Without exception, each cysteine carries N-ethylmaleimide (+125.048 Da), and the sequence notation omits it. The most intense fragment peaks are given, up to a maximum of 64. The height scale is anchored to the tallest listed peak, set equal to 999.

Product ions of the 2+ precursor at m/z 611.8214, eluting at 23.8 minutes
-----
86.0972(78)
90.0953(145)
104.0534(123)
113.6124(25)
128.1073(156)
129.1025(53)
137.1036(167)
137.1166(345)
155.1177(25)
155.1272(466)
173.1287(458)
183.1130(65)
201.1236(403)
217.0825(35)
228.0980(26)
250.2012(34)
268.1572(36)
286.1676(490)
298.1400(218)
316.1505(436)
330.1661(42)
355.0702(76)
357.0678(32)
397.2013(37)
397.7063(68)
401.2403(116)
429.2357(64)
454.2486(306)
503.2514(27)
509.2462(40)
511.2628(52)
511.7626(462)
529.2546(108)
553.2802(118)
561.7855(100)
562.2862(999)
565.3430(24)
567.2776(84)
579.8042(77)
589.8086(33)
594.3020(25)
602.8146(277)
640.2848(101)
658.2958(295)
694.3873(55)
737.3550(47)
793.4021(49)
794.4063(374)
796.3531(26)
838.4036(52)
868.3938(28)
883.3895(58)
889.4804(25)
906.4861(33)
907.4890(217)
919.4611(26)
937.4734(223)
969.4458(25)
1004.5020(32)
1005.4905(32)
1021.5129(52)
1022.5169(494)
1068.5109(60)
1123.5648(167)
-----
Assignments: {"86.0972": "L/I immonium", "104.0534": "M immonium", "137.1166": "y1-18", "155.1272": "y1", "173.1287": "a2", "183.1130": "b2-18", "201.1236": "b2", "217.0825": "int(TD)", "250.2012": "int(LK(+8))", "268.1572": "y2-18", "286.1676": "y2", "298.1400": "b3-18", "316.1505": "b3", "330.1661": "int(TDL)", "397.2013": "y3-18", "397.7063": "y6(2+)", "401.2403": "a4", "429.2357": "b4", "454.2486": "y7(2+)", "503.2514": "y8-17(2+)", "509.2462": "int(K(+8)ENE)", "511.7626": "y8(2+)", "529.2546": "y4", "553.2802": "y9-18(2+)", "562.2862": "y9(2+)", "565.3430": "b5", "602.8146": "parent-18(2+)", "640.2848": "y5-18", "658.2958": "y5", "694.3873": "b6", "794.4063": "y6", "889.4804": "y7-18", "907.4890": "y7", "919.4611": "b8-18", "937.4734": "b8", "1004.5020": "y8-18", "1005.4905": "y8-17", "1022.5169": "y8", "1068.5109": "b9", "1123.5648": "y9"}
ID: VTDLK(+8)ENEMK(+8) [0.99]
Modifications: a heavy SILAC label on K5 and a heavy SILAC label on K10
Elemental formula: C38[13C]12H87N9[15N]4O19S
Error: +3.0 ppm
Backbone bonds with an ion: 8 of 9
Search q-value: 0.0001
Precursor neutral mass: 1221.628 Da
Order taken from the database: N7-E8

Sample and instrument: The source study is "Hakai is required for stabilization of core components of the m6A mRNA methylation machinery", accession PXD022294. Taxon: Drosophila melanogaster. Digestion protease: trypsin. Instrument: Q Exactive Plus; fragmentation: HCD.